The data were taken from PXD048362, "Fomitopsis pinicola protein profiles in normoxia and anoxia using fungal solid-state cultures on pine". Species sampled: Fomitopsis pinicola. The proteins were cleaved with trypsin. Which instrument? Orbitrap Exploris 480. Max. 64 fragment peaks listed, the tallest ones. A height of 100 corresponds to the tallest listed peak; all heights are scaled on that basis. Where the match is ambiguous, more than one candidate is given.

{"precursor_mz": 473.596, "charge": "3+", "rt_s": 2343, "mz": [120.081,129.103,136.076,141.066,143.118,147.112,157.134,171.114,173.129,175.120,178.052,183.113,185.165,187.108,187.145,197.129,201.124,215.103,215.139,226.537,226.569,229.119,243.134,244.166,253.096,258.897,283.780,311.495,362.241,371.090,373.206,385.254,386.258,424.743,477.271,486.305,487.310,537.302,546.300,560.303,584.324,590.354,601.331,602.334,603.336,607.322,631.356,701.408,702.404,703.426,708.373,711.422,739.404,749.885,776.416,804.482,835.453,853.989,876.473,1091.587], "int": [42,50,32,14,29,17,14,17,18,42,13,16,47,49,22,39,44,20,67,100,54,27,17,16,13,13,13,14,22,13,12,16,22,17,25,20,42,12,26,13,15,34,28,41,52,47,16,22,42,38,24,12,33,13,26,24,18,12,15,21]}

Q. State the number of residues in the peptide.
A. Number of residues: 13.

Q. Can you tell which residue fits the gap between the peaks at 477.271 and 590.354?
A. The gap equals 113.083 and corresponds to leucine or isoleucine (L/I), which has a residue mass of 113.084.

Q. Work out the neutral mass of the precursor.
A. Neutral mass: 1417.766 Da; formula: (m/z − 1.00728) × 3.

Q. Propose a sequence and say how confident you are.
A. {"IDVGTETIIDKSK": "99%"}

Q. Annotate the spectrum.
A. 129.103 y1-H2O, 147.112 y1, 201.124 a2, 229.119 b2, 362.241 y3, 477.271 y4, 537.302 y10-H2O 2+, 546.300 y10 2+, 584.324 b11-H2O 2+, 590.354 y5, 703.426 y6, 804.482 y7, 1091.587 y10